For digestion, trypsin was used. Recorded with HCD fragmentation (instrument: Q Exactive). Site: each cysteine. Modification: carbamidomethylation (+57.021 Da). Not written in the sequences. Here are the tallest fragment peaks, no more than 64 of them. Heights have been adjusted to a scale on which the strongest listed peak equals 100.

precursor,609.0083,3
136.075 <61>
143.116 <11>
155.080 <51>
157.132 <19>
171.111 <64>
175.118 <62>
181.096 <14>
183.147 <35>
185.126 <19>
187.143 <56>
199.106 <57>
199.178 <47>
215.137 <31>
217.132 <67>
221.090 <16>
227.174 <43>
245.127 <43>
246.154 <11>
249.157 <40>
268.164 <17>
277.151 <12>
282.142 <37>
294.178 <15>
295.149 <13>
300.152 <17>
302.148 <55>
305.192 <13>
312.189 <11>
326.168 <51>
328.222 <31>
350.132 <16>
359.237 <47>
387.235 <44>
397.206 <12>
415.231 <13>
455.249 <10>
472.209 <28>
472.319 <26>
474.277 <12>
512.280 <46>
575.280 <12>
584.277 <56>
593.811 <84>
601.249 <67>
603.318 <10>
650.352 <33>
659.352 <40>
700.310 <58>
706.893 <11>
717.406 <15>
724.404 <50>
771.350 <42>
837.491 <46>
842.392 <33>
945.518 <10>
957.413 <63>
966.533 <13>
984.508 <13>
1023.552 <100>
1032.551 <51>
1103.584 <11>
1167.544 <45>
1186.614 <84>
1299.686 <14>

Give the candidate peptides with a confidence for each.
TPTLILYGELDHILAR
Assignment confidence: confident

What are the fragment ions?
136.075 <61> immonium Y
143.116 <11> unknown
155.080 <51> unknown
157.132 <19> unknown
171.111 <64> a2
175.118 <62> y1
181.096 <14> b2-H2O
183.147 <35> unknown
185.126 <19> unknown
187.143 <56> unknown
199.106 <57> b2
199.178 <47> unknown
215.137 <31> unknown
217.132 <67> unknown
221.090 <16> unknown
227.174 <43> unknown
245.127 <43> unknown
246.154 <11> y2
249.157 <40> unknown
268.164 <17> unknown
277.151 <12> unknown
282.142 <37> b3-H2O
294.178 <15> internal PTL-H2O
295.149 <13> unknown
300.152 <17> b3
302.148 <55> unknown
305.192 <13> y5++
312.189 <11> internal PTL
326.168 <51> unknown
328.222 <31> internal TLI
350.132 <16> internal YGE
359.237 <47> y3
387.235 <44> unknown
397.206 <12> unknown
415.231 <13> unknown
455.249 <10> unknown
472.209 <28> unknown
472.319 <26> y4
474.277 <12> unknown
512.280 <46> y9++
575.280 <12> unknown
584.277 <56> unknown
593.811 <84> y10++
601.249 <67> unknown
603.318 <10> unknown
650.352 <33> y11++
659.352 <40> unknown
700.310 <58> unknown
706.893 <11> y12++
717.406 <15> unknown
724.404 <50> y6
771.350 <42> unknown
837.491 <46> y7
842.392 <33> unknown
945.518 <10> unknown
957.413 <63> unknown
966.533 <13> y8
984.508 <13> unknown
1023.552 <100> y9
1032.551 <51> unknown
1103.584 <11> unknown
1167.544 <45> unknown
1186.614 <84> y10
1299.686 <14> y11

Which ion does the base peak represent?
Assignment for m/z 1023.552: y9, i.e. the last 9 residues (GELDHILAR), charge 1+.

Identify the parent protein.
Protein ABHD14A (ABHD14A, Q9BUJ0), residues 212 to 227.